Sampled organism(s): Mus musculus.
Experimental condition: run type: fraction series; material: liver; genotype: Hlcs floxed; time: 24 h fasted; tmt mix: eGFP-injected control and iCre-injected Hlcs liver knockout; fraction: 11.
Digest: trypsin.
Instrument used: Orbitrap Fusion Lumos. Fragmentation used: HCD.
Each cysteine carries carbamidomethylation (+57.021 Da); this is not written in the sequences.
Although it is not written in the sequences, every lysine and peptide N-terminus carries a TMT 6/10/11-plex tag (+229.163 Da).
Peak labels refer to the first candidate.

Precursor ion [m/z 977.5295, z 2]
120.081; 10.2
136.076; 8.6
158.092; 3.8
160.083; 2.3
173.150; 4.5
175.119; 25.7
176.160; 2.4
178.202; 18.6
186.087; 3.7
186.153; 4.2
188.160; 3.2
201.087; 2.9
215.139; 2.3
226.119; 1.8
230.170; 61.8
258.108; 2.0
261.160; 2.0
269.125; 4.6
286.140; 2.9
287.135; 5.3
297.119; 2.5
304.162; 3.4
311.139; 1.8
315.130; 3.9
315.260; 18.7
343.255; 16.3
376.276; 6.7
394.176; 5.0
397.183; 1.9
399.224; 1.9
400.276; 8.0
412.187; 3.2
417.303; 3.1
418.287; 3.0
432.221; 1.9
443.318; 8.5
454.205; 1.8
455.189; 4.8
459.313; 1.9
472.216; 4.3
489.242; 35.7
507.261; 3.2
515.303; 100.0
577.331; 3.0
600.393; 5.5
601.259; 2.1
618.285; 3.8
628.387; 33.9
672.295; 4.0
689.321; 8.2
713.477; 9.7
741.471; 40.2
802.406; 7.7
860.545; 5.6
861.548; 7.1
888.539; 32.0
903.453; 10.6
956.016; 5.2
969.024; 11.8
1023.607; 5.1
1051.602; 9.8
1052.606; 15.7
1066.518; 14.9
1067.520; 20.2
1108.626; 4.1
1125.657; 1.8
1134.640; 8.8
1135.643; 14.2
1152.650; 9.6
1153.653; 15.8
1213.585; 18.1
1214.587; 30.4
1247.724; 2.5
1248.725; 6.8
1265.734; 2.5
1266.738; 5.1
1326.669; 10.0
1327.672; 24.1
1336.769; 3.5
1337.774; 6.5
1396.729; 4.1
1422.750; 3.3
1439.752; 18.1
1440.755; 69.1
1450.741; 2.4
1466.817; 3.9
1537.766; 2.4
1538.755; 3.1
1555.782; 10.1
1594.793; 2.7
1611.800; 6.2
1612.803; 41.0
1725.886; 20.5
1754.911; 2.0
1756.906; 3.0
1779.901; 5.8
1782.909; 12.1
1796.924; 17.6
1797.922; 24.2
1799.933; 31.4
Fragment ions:
120.081 → F immonium
136.076 → Y immonium
158.092 → y1-NH3+
175.119 → y1+
186.087 → internal GQ
201.087 → internal AE
215.139 → internal TI
230.170 → tag ion
258.108 → internal QE
261.160 → internal LF
286.140 → internal GDL
287.135 → y2-NH3+
297.119 → internal EGQ-H2O
304.162 → y2+
311.139 → internal FY
315.130 → internal EGQ
315.260 → a1+
343.255 → b1+
394.176 → internal FYT-H2O
399.224 → internal GDLL
400.276 → b2+
412.187 → internal FYT
432.221 → y3+
472.216 → y4-NH3+
489.242 → y4+
515.303 → b3+
600.393 → a4+
601.259 → y5-NH3+
618.285 → y5+
628.387 → b4+
672.295 → y6-NH3+
689.321 → y6+
713.477 → a5+
741.471 → b5+
802.406 → y7+
860.545 → a6+
888.539 → b6+
903.453 → y8+
1023.607 → a7+
1051.602 → b7+
1066.518 → y9+
1134.640 → b8-H2O+
1152.650 → b8+
1213.585 → y10+
1247.724 → b9-H2O+
1265.734 → b9+
1326.669 → y11+
1336.769 → b10+
1439.752 → y12+
1537.766 → y13-NH3+
1611.800 → y14+
Peptide candidates:
  LGDLLFYTIAEGQER, 99%
Formula: C86[13C]4H141N20[15N]O27
Theoretical neutral mass: 1953.0410 Da
Precursor mass error: +1.7 ppm
Intensity explained: 55%
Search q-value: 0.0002
Species: Mus musculus